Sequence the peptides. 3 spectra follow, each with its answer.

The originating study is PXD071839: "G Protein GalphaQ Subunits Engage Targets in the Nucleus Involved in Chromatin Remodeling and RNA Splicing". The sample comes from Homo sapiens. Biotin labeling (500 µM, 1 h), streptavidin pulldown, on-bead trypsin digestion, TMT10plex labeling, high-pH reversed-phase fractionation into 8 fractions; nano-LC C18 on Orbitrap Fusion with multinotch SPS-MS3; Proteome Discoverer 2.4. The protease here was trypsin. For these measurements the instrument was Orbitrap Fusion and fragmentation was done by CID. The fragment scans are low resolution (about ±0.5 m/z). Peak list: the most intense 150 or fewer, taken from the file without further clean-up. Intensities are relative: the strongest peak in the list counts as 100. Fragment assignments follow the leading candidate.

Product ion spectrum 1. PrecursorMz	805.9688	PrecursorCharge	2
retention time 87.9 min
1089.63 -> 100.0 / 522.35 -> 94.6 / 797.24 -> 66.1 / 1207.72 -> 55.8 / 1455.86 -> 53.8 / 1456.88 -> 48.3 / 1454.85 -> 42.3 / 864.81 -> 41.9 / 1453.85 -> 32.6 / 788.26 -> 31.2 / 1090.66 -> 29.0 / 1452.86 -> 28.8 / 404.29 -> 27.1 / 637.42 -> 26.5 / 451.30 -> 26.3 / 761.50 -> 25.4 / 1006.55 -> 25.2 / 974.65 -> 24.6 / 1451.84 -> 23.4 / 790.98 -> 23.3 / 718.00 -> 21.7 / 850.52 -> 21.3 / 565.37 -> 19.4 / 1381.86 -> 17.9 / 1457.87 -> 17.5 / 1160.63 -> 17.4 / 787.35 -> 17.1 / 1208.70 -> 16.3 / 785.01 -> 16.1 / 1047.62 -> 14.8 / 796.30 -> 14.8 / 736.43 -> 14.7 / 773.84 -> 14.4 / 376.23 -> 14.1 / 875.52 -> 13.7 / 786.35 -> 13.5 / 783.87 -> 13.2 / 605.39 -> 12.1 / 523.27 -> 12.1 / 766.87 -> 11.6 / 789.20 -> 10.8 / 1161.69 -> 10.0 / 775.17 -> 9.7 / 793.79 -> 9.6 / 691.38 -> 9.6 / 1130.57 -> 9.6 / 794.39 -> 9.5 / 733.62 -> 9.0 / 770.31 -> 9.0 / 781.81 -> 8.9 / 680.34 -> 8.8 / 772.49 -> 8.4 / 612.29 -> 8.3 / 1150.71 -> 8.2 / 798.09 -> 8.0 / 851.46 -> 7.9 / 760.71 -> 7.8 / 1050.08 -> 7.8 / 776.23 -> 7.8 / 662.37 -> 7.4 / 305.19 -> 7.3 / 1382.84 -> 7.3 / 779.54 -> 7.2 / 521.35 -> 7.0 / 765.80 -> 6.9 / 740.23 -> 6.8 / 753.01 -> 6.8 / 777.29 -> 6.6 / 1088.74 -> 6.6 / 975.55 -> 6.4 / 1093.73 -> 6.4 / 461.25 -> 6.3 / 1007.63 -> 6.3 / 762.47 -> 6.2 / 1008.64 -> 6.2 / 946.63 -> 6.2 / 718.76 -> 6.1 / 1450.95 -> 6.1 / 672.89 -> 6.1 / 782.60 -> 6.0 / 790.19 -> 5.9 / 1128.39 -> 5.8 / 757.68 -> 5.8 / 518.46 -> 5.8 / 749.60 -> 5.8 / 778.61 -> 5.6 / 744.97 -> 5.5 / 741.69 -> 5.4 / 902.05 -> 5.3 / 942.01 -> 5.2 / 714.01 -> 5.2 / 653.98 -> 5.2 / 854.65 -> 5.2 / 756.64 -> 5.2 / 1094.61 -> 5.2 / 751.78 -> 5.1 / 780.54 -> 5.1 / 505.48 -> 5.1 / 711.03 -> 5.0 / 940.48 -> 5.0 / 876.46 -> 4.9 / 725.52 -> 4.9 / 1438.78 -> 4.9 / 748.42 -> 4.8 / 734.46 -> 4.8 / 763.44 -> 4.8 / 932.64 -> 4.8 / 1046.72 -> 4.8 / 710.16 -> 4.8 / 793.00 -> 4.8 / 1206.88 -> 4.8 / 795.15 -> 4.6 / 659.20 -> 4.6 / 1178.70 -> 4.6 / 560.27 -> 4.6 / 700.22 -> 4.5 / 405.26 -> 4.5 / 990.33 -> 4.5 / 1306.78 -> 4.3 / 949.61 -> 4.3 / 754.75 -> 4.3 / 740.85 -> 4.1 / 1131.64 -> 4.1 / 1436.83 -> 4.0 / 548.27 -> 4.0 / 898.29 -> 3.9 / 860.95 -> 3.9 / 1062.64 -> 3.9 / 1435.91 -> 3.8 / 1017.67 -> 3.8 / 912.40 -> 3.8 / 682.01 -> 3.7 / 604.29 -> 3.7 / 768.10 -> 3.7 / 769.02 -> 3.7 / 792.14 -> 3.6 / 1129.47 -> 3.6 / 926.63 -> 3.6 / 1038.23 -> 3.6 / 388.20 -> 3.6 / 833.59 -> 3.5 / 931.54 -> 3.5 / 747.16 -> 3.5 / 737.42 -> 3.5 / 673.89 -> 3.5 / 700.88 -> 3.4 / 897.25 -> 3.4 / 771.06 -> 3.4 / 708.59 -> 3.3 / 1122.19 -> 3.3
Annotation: y1 +K(tmtpro) at 451.30, y2 +A at 522.35, y3 +N(deam) at 637.42, y4 +V at 736.43, y5 +N at 850.52, y6 +V at 949.61, y7 +G at 1006.55, y8 +S at 1093.73, y9 +G at 1150.71, y10 +G at 1207.72, b1 +(tmtpro)-V at 404.29, b2 +G at 461.25, b4 +GS at 605.39, b5 +G at 662.37, b6 +V at 761.50, b7 +N at 875.52, b8 +V at 974.65, b9 +N(deam) at 1089.63, b10 +A at 1160.63, a1 at 376.23, precursor-H2O 2+ at 797.24, b1 isotope at 405.26, y2 isotope at 523.27, y4 isotope at 737.42, b6 isotope at 762.47, y5 isotope at 851.46, b7 isotope at 876.46, b8 isotope at 975.55, y7 isotope at 1007.63, b9 isotope at 1090.66, y8 isotope at 1094.61, b10 isotope at 1161.69, y10 isotope at 1208.70
Top hit: (tmtpro)-VGGSGVNVN(deam)AK(tmtpro) - firm
Molecular formula: C57[13C]14H121N15[15N]4O22; Bond coverage: 10 of 10; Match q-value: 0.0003; Source protein: Neuroblast differentiation-associated protein AHNAK (AHNAK, Q09666); Species: Homo sapiens

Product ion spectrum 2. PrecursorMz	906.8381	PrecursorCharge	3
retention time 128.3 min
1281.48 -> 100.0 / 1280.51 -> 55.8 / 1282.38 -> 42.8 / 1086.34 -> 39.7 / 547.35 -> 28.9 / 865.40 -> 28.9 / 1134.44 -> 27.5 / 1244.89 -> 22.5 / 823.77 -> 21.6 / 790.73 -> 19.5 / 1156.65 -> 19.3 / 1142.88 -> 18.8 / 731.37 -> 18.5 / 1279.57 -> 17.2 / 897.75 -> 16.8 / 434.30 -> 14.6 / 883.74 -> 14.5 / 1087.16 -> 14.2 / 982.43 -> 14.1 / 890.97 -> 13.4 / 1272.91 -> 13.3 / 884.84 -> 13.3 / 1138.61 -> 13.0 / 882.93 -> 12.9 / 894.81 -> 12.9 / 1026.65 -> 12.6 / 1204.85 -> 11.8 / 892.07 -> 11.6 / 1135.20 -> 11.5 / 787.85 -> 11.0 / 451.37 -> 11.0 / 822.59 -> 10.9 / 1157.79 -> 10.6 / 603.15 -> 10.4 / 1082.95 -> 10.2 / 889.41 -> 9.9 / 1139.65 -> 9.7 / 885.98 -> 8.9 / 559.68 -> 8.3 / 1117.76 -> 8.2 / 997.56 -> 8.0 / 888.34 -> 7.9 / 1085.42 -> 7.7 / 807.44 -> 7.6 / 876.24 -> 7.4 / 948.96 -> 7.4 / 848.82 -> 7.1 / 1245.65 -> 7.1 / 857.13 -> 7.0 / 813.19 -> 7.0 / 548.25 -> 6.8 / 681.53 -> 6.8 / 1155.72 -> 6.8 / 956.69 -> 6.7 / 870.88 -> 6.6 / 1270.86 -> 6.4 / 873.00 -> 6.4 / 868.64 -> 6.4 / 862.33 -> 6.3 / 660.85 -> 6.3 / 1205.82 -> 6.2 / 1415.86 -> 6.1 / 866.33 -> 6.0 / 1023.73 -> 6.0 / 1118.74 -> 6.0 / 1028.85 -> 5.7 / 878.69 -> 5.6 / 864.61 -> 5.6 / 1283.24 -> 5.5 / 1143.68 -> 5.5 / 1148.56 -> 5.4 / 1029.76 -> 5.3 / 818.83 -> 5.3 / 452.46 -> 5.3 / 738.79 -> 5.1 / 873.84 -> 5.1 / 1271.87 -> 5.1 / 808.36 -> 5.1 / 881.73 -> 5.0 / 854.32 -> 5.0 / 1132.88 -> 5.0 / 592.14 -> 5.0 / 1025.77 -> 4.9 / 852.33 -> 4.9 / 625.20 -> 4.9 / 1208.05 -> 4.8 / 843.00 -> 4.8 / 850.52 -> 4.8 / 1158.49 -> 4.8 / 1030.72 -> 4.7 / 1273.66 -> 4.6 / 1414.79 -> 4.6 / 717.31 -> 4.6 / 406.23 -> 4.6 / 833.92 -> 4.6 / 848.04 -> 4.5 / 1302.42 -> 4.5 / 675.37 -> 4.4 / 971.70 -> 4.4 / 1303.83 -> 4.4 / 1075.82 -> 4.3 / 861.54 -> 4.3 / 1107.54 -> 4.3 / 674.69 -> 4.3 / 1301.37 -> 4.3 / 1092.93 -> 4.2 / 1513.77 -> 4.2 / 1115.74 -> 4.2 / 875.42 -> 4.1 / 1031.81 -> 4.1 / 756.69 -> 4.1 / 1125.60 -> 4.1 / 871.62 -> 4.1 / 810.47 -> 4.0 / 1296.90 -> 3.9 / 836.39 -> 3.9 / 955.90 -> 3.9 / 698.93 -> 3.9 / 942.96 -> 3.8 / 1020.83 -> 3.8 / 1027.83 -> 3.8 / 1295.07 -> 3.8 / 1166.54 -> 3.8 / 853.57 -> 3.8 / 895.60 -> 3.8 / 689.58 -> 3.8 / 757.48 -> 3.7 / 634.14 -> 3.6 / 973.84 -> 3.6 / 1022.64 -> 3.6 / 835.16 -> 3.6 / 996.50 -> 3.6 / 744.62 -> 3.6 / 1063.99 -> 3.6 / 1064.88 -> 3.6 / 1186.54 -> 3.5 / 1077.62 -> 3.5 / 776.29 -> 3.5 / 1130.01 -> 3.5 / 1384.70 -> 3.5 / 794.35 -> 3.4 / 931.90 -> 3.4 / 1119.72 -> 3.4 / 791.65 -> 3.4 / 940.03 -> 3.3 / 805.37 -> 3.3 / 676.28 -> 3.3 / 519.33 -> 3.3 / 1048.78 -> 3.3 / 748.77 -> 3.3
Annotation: y1 +K(tmtpro) at 451.37, y2 +K(tmtpro) at 883.74, y4 +SF at 1117.76, y5 +S at 1204.85, y6 +V at 1303.83, y8 2+ +FE at 790.73, y13 2+ at 1086.34, y14 2+ +I at 1142.88, b1 +(tmtpro)-E at 434.30, b2 +I at 547.35, b4 +PY at 807.44, b7 +SED at 1138.61, b9 +FE at 1414.79, b10 +V at 1513.77, y4 2+ or y9-H2O 3+ at 559.68, b14 2+ or y14-NH3 2+ at 1134.44, b2 isotope at 548.25, b4 isotope at 808.36, y4 isotope at 1118.74, b7 isotope at 1139.65, y5 isotope at 1205.82
Top hit: (tmtpro)-EIPYSEDFEVSSFK(tmtpro)K(tmtpro) picked at isotope +1 - firm
Molecular formula: C107[13C]21H196N20[15N]6O37; Bond coverage: 9 of 14; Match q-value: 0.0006; Source protein: Centrosome-associated protein 350 (CEP350, Q5VT06); Species: Homo sapiens

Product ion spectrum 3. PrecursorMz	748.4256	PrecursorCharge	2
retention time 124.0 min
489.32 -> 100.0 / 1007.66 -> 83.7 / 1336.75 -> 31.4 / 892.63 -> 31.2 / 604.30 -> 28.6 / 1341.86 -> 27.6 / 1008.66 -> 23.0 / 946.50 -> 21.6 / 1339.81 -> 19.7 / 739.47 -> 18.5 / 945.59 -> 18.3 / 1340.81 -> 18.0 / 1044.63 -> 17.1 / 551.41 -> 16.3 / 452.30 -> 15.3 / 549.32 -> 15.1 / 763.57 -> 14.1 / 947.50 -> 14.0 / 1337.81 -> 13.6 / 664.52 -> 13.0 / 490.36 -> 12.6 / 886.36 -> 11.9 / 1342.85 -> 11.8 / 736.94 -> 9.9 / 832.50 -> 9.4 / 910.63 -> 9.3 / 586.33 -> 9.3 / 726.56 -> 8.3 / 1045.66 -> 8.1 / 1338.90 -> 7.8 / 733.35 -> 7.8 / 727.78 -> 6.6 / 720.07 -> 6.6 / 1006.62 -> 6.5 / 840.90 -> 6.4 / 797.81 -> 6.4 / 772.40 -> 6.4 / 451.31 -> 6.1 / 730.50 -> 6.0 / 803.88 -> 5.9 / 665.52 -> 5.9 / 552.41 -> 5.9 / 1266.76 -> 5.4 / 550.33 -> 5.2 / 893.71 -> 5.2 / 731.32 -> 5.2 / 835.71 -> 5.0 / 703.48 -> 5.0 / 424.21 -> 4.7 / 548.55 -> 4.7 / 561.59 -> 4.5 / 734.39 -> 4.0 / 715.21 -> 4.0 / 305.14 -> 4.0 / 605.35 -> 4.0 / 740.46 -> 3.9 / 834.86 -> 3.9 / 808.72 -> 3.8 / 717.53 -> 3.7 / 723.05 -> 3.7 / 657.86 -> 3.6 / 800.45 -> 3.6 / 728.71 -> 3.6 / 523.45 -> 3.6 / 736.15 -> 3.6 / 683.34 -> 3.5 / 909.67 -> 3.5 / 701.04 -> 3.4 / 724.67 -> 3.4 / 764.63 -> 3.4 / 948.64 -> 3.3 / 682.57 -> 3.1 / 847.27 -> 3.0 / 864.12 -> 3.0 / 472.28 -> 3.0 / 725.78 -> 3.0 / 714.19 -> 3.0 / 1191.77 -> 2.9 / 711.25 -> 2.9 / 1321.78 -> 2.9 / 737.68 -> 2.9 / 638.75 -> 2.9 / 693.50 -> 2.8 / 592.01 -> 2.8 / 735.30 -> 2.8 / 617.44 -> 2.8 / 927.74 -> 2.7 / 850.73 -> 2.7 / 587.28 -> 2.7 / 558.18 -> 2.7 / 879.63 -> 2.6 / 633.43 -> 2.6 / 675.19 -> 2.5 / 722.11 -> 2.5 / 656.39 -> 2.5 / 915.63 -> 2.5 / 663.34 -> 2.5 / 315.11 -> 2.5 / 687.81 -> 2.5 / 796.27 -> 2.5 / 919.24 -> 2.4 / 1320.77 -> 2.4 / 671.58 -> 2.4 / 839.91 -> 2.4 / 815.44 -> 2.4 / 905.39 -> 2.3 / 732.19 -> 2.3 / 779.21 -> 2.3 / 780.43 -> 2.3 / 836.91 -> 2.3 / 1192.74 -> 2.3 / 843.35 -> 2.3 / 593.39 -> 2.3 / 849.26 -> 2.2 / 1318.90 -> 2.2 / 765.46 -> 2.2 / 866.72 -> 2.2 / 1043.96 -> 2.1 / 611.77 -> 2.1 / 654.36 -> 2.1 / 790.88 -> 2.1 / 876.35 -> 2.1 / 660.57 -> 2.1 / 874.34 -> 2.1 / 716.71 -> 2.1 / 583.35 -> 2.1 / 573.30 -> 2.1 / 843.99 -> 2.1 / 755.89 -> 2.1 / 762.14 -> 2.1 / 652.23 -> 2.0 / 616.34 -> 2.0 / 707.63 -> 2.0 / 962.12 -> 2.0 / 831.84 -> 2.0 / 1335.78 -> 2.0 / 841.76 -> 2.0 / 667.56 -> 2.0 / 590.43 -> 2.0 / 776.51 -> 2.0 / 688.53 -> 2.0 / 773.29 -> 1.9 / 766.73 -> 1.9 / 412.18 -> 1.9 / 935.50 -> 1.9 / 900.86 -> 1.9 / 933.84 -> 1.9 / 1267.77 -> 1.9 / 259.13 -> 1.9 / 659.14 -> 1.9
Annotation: y5 at 489.32, y6 +N(deam) at 604.30, y7 +E at 733.35, y8 +V at 832.50, y9 +L at 945.59, y10 +V at 1044.63, b1 +(tmtpro)-F at 452.30, b2 +V at 551.41, b3 +L at 664.52, b4 +V at 763.57, b5 +E at 892.63, b6 +N(deam) at 1007.66, b10 at 1321.78, y5-NH3 at 472.28, y6-H2O at 586.33, y8-NH3 at 815.44, a2 at 523.45, precursor-H2O 2+ at 739.47, y5 isotope at 490.36, b2 isotope at 552.41, y6 isotope at 605.35, b3 isotope at 665.52, y7 isotope at 734.39, b4 isotope at 764.63, b5 isotope at 893.71, b6 isotope at 1008.66, y10 isotope at 1045.66
Top hit: (tmtpro)-FVLVEN(deam)GGVTR - firm
Molecular formula: C61[13C]7H111N15[15N]2O20; Bond coverage: 7 of 10; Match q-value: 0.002; Source protein: Starch-binding domain-containing protein 1 (STBD1, O95210); Species: Homo sapiens